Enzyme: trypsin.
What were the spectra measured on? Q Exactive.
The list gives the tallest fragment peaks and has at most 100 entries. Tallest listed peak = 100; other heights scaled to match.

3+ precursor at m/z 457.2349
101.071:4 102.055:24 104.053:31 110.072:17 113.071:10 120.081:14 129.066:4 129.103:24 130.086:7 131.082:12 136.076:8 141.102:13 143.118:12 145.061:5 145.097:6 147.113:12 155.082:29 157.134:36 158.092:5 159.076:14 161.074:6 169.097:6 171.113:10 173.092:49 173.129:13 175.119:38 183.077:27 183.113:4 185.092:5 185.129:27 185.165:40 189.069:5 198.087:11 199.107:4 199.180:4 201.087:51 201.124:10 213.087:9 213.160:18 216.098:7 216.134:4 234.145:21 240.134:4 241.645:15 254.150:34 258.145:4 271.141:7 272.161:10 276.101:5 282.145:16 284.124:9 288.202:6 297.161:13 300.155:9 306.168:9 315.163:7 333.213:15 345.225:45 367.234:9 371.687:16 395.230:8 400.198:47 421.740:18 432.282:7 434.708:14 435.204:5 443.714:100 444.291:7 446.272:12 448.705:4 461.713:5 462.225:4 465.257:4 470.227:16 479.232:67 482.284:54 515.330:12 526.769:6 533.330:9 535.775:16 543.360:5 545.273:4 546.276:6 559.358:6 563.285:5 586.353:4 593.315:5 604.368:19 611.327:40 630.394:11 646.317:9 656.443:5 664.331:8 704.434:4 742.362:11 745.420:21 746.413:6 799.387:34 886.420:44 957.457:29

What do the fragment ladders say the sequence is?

The precursor sits at m/z 457.2349 with charge 3+, so the neutral mass is 1368.683 Da.

The y ions, taken from the C-terminus, build up from water plus a proton (19.018):
y1 175.119: +156.101 = R
y2 288.202: +113.083 = L/I
y3 345.225: +57.023 = G
y4 482.284: +137.059 = H
y5 611.327: +129.043 = E
y6 742.362: +131.035 = M
y7 799.387: +57.025 = G
y8 886.420: +87.033 = S
y9 957.457: +71.037 = A
From the final y ion to the full peptide (MH+): 412.23 = residues left unassigned

The b series goes from the N-terminus, and its starting value is a proton (1.007):
b2 201.087: +200.080 = a gap that could be A + E
b3 300.155: +99.068 = V

b 300.155 plus y 957.457 differs from the neutral mass plus two protons by 113.09 = L/I

These singly charged ions give only part of the sequence: <200.080>VLASGMEHGLR. L = Leu or Ile.

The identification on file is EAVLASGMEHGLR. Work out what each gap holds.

EA accounts for the 200.080 gap (calc. 200.080).
Peptide mass: 1368.682 Da (calculated).

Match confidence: very high
Marked peaks: {"175.119": "y1", "288.202": "y2", "345.225": "y3", "482.284": "y4", "241.645": "y4++", "611.327": "y5", "306.168": "y5++", "742.362": "y6", "371.687": "y6++", "799.387": "y7", "400.198": "y7++", "886.420": "y8", "443.714": "y8++", "957.457": "y9", "479.232": "y9++", "535.775": "y10++", "201.087": "b2", "300.155": "b3", "158.092": "y1-NH3", "465.257": "y4-NH3", "593.315": "y5-H2O", "297.161": "y5-H2O++", "434.708": "y8-H2O++", "435.204": "y8-NH3++", "470.227": "y9-H2O++", "526.769": "y10-H2O++", "183.077": "b2-H2O", "282.145": "b3-H2O", "395.230": "b4-H2O", "102.055": "a1", "173.092": "a2", "272.161": "a3", "131.082": "internal AS-CO", "143.118": "internal AV-CO", "145.061": "internal SG", "157.134": "internal LA-CO", "159.076": "internal AS", "161.074": "internal GM-CO", "171.113": "internal AV", "185.129": "internal LA", "185.165": "internal VL-CO", "189.069": "internal GM", "198.087": "internal ASG-H2O", "213.160": "internal VL", "216.098": "internal ASG", "276.101": "internal SGM", "104.053": "imm M", "110.072": "imm H"}
Likely interfering peptide: KEGFTTVATVVSK (3+, m/z 456.26): y1 147.113, y2 234.145, b2 258.145, y3 333.213, y4 432.282, y5 533.330, b5 563.285, y6 604.368, b6 664.331